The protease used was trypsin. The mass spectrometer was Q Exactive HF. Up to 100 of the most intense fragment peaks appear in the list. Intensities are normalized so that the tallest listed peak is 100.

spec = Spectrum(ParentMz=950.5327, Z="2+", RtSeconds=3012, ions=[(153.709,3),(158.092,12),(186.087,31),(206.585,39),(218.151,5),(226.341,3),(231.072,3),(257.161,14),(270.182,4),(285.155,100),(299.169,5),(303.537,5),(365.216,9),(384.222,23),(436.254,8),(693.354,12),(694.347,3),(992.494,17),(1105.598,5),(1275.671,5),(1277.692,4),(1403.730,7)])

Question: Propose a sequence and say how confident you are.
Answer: NAVVIGAGLIGLEGAEAFAK
ID confidence: very high, 99%

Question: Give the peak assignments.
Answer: 218.151 [y2] | 365.216 [y3] | 436.254 [y4] | 693.354 [y7] | 992.494 [y10] | 1105.598 [y11] | 1275.671 [y13] | 1403.730 [y15] | 186.087 [b2] | 285.155 [b3] | 384.222 [b4] | 158.092 [a2] | 257.161 [a3] | 270.182 [int. AVV] | 299.169 [int. IGAG]

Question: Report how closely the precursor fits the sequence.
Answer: We calculate m/z 950.5306, so the error is +2.3 ppm.

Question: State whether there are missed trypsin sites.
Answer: It has none.

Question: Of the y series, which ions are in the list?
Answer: y2, y3, y4, y7, y10, y11, y13 and y15.

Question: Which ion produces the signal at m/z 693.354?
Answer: m/z 693.354 = y7; the last 7 residues (GAEAFAK), charge 1+.